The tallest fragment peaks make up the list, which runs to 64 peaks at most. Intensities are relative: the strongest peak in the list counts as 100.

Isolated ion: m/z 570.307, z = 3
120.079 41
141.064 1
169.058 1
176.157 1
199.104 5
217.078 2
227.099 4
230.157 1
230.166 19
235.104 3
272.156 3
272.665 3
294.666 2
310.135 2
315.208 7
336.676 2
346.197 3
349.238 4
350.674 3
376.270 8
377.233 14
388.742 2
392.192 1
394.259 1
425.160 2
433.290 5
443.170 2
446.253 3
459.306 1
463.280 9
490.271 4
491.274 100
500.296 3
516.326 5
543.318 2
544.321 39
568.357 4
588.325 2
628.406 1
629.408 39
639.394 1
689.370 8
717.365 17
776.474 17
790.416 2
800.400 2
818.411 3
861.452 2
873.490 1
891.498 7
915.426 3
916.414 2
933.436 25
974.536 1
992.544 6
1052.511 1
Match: [TMT6plex]-FNPETDFLT[Dehydrated]GK[TMT6plex]
P(correct): 90%
Modified residues: a TMT 6/10/11-plex tag on the N-terminus, dehydration on T9 and a TMT 6/10/11-plex tag on K11
Monoisotopic mass: 1707.9238 Da
Matched intensity: 81%
Bonds covered: 10 of 10
Measured neutral mass: 1707.899 Da
Order taken from the database: none
Peak assignments: 120.08: Imm-F, 141.06: int. T[Dehydrated]G, 199.10: int. PE-28, 217.08: int. TD, 227.10: int. PE, 230.17: whole tag, 315.21: y4^2, 349.24: a1, 376.27: y1, 377.23: b1, 388.74: y5^2, 433.29: y2, 443.17: int. PETD, 446.25: y6^2, 463.28: a2, 491.27: b2, 516.33: y3, 588.33: b3, 629.41: y4, 689.37: a4, 717.37: b4, 776.47: y5, 790.42: a5, 800.40: b5-18, 818.41: b5, 873.49: y6-18, 891.50: y6, 915.43: b6-18, 916.41: b6-17, 933.44: b6, 974.54: y7-18, 992.54: y7

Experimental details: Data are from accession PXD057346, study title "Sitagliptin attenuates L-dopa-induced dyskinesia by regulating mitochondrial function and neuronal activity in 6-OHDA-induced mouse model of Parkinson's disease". In terms of species, the sample is from Mus musculus. Sample details: run type: fraction series; material: striatum; mixed conditions: vehicle + L-dopa and sitagliptin + L-dopa; fraction: fraction 05. Digested with trypsin. How were the spectra acquired? On Orbitrap Exploris 240, using HCD.